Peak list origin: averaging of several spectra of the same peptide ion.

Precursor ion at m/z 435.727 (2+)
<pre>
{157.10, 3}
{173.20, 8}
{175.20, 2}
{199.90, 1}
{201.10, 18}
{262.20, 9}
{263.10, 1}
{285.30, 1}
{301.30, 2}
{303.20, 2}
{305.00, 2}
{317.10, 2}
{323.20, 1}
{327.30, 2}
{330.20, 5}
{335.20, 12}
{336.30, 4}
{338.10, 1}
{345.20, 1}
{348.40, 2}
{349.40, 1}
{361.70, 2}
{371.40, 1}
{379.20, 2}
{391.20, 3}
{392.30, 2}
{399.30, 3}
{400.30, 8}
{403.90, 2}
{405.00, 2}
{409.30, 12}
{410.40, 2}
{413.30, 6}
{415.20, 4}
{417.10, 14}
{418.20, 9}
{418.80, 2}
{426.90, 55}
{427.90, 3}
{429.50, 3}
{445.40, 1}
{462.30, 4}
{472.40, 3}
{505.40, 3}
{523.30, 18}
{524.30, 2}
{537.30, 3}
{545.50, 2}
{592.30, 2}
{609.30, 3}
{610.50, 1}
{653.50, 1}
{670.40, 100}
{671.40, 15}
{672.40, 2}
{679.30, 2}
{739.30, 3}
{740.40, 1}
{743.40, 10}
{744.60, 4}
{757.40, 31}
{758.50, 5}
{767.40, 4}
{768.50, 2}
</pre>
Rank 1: ISFNFSR, high
Formula: C40H59N11O11 | Source protein: PRA1-like protein (SPCC306.02c, Q9UUN5) | Protein positions: 54-60 | Protein's organism: Schizosaccharomyces pombe
Annotation: 157.10 -> y1-H2O; 173.20 -> a2; 201.10 -> b2; 262.20 -> y2; 330.20 -> b3-H2O; 391.20 -> y3-H2O; 409.30 -> y3; 410.40 -> y3 isotope; 426.90 -> prec-H2O++; 462.30 -> b4; 523.30 -> y4; 524.30 -> y4 isotope; 592.30 -> b5-NH3; 609.30 -> b5; 670.40 -> y5; 671.40 -> y5 isotope; 739.30 -> y6-H2O; 757.40 -> y6; 758.50 -> y6 isotope

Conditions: The analysed material came from Schizosaccharomyces pombe. The experiment used CID for fragmentation. Fragment masses are of low resolution, good to about 0.5 m/z.